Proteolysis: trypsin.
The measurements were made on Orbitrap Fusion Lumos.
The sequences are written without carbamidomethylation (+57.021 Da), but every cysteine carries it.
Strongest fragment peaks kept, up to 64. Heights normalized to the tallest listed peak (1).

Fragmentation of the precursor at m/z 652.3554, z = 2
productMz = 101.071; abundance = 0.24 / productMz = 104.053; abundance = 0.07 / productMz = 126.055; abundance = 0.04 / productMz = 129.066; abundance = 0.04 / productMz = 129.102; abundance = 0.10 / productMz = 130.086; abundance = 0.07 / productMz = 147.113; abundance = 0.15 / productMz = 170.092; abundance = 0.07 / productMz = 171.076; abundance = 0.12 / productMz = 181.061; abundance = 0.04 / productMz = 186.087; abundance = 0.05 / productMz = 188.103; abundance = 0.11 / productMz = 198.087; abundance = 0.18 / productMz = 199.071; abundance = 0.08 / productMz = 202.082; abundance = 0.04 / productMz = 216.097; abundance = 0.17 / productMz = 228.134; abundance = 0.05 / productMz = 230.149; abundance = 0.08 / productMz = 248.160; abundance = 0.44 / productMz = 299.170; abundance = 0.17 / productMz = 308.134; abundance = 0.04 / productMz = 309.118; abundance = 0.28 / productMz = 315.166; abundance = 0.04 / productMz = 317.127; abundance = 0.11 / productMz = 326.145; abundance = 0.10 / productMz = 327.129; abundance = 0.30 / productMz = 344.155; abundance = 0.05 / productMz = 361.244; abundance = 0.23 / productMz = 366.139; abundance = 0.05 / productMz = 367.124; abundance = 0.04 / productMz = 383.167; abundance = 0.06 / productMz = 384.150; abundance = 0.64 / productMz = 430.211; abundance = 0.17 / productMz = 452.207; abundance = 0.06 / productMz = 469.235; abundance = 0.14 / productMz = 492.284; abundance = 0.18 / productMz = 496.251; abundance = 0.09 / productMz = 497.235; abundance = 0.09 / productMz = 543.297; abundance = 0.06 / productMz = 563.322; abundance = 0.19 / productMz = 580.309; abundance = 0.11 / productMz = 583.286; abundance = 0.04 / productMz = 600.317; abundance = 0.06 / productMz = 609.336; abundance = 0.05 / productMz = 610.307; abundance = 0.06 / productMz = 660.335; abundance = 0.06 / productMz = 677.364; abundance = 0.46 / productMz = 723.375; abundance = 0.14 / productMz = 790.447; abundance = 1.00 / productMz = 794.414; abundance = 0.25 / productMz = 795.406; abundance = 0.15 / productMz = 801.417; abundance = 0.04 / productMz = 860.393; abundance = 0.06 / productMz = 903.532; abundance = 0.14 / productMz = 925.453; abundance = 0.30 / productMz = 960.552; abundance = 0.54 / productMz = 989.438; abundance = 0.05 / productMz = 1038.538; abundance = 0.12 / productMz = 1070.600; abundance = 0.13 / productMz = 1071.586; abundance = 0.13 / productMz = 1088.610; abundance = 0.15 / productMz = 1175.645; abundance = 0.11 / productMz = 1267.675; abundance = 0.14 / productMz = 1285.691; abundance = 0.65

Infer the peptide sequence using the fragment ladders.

Since the precursor at m/z 652.3554 has charge 2+, its neutral mass is 1302.696 Da.

Reading the y ions from the C-terminus, with water plus a proton (19.018) as the start:
y1 147.113: +128.095 = K
y2 248.160: +101.047 = T
y3 361.244: +113.084 = L/I
y4 492.284: +131.040 = M
y5 563.322: +71.038 = A
y6 677.364: +114.042 = N
y7 790.447: +113.083 = L/I
y8 903.532: +113.085 = L/I
y9 960.552: +57.020 = G
y10 1088.610: +128.058 = Q
y11 1175.645: +87.035 = S
Difference between MH+ and the last y ion: 128.06 = Q

b series (read from the N-terminus; start 1.007, a proton):
b2 216.097: +215.090 = a gap (could be N + T, or Q + S, in either order)
b3 344.155: +128.058 = Q

It matches QSQGILNAMITK, which is 1302.697 Da by calculation. The ladders do not distinguish L from I.

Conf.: 99%
Labelled peaks: 101.071 [a1]; 104.053 [imm M]; 129.102 [y1-H2O]; 130.086 [y1-NH3]; 147.113 [y1]; 186.087 [QG internal]; 188.103 [a2]; 198.087 [b2-H2O]; 199.071 [b2-NH3]; 216.097 [b2]; 228.134 [LN internal]; 230.149 [y2-H2O]; 248.160 [y2]; 299.170 [QGI internal]; 317.127 [NAM internal]; 326.145 [b3-H2O]; 327.129 [b3-NH3]; 344.155 [b3]; 361.244 [y3]; 383.167 [b4-H2O]; 384.150 [b4-NH3]; 430.211 [LNAM internal]; 492.284 [y4]; 496.251 [b5-H2O]; 497.235 [b5-NH3]; 563.322 [y5]; 609.336 [b6-H2O]; 660.335 [y6-NH3]; 677.364 [y6]; 723.375 [b7-H2O]; 790.447 [y7]; 794.414 [b8-H2O]; 795.406 [b8-NH3]; 903.532 [y8]; 925.453 [b9-H2O]; 960.552 [y9]; 1038.538 [b10-H2O]; 1070.600 [y10-H2O]; 1071.586 [y10-NH3]; 1088.610 [y10]; 1175.645 [y11]